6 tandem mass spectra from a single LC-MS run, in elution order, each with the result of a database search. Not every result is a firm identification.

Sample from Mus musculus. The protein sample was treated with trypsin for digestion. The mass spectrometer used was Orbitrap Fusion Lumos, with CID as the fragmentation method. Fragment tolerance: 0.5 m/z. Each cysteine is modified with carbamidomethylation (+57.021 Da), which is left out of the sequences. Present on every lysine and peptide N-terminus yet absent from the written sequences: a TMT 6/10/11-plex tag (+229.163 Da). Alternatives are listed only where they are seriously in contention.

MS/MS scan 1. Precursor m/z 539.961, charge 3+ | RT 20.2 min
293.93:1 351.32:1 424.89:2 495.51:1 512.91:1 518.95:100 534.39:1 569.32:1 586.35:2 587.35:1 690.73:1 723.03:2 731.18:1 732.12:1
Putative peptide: GASQAGM[Oxidation]LAPGTRR [low]
Ions assigned:
y5: 586.35
b7++: 424.89

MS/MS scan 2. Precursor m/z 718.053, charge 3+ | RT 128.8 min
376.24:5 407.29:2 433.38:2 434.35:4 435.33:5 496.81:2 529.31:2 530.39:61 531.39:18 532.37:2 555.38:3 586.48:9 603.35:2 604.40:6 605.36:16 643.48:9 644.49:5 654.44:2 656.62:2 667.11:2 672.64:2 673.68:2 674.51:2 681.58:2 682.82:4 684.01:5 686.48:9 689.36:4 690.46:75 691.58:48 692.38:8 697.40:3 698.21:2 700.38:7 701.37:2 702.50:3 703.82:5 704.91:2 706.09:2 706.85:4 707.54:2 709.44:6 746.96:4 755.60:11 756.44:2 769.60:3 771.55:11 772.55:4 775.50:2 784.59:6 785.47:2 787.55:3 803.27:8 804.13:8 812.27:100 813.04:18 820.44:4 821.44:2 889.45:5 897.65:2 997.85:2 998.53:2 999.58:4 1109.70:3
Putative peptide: M[Oxidation]LSSGVCTSNVQLPGK [high]
Cleavages seen: 6 of 15
Ions assigned:
b13++: 812.27
y3: 530.39
y3 M+1: 531.39
b12++: 755.60
y5: 771.55
y4: 643.48
y1: 376.24
y4 M+1: 644.49
y5 M+1: 772.55
b6: 820.44
b6 M+1: 821.44
y2: 433.38

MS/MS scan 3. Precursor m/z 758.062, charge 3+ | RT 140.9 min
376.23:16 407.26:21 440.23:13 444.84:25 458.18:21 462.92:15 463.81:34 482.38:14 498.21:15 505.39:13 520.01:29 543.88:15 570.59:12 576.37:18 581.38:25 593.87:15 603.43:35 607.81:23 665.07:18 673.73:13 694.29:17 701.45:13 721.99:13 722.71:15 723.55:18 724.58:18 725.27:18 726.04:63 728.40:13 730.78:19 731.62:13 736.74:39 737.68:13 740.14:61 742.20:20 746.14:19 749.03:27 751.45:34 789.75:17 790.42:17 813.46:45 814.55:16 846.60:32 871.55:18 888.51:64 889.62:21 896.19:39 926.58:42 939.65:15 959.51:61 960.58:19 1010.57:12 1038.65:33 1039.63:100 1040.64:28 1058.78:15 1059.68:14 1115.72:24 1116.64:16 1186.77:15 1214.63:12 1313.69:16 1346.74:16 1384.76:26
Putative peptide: GDSGGPLLCAGVAHGIVSYGR [high]
Cleavages seen: 13 of 20
Ions assigned:
y8: 888.51
y9: 959.51
b7: 813.46
b8: 926.58
b17++: 896.19
b5: 603.43
y7: 751.45
b8++: 463.81
b16++: 846.60
b13: 1384.76
y5: 581.38
y8++: 444.84
y11: 1115.72
b11++: 607.81
y8 M+1: 889.62
y9 M+1: 960.58
y13-H2O++: 665.07
y6: 694.29
b12: 1313.69
y11 M+1: 1116.64
y13: 1346.74
b7 M+1: 814.55
y7++: 376.23
y12++: 593.87
y12: 1186.77
b18++: 939.65
y4: 482.38
b11: 1214.63

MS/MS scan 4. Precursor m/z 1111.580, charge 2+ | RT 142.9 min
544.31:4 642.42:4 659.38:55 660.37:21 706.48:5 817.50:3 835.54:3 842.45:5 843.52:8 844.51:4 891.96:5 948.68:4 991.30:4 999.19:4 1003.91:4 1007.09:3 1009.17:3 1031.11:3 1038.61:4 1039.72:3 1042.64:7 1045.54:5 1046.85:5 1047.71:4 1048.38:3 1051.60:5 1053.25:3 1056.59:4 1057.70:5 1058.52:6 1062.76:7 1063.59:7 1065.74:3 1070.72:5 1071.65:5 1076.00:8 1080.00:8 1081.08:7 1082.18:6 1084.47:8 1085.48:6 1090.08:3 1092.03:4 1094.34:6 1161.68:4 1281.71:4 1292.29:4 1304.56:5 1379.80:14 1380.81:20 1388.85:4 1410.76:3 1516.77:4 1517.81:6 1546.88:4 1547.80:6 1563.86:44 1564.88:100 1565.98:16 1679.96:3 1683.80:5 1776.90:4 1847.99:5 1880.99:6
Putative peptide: ISNDPSPGYNIEQMAK [fairly high]
Cleavages seen: 7 of 15
Ions assigned:
b4: 659.38
y12: 1563.86
b4 M+1: 660.37
y10: 1379.80
b6: 843.52
y7: 1062.76
y4: 706.48
y7-NH3: 1045.54
y12-NH3: 1546.88
b12: 1516.77
b3: 544.31
y6: 948.68
b6 M+1: 844.51
b4-NH3: 642.42
y5: 835.54
y5-H2O: 817.50

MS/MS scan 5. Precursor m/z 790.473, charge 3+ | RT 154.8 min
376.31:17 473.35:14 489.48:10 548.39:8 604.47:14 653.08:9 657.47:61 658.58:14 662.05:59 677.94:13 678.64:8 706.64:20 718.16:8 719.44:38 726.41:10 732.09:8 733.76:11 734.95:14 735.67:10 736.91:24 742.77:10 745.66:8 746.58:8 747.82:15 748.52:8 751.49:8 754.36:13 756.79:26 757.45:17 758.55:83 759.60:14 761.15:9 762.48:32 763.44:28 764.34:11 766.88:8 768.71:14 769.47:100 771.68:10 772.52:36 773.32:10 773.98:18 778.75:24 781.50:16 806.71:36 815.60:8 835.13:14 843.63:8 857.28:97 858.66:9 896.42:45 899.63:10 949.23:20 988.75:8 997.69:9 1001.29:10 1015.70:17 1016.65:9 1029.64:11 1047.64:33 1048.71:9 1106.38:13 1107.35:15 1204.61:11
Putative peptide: RSPAAFTSPPIGTVTPALK [fairly high]
Cleavages seen: 8 of 18
Ions assigned:
b15++: 857.28
y5: 758.55
y4: 657.47
y11++: 662.05
b14++: 806.71
b8: 1047.64
y17++: 949.23
b12++: 706.64
y1: 376.31
y8: 1015.70
y5 M+1: 759.60
b2: 473.35
y4 M+1: 658.58
b11++: 677.94
b8-H2O: 1029.64
y2: 489.48
b18++ or y8-H2O: 997.69
b8 M+1: 1048.71
y8 M+1: 1016.65
b18-H2O++: 988.75

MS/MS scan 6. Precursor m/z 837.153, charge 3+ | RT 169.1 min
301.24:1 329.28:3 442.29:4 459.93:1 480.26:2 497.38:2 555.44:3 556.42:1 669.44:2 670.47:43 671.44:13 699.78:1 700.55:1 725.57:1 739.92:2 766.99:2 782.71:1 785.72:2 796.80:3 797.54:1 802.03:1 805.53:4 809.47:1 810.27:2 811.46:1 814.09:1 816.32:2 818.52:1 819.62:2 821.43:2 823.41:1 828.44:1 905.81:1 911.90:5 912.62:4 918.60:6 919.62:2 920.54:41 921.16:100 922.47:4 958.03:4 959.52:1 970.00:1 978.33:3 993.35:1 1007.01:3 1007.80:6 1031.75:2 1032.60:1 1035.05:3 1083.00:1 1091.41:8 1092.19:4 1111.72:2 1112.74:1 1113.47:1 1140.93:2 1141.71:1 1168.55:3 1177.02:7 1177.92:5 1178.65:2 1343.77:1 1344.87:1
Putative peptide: VLIDPSSGLPNRLPPGAVPPGAR [high]
Cleavages seen: 8 of 22
Ions assigned:
b4: 670.47
y19++: 920.54
b4 M+1: 671.44
y22++: 1091.41
y10: 918.60
b2: 442.29
y20++: 978.33
y21++: 1035.05
b1: 329.28
b13++: 796.80
b18++: 1007.01
b3: 555.44
b9: 1111.72
y11: 1031.75
y10 M+1: 919.62
b12++: 739.92
b9 M+1: 1112.74
b3 M+1: 556.42
y11 M+1: 1032.60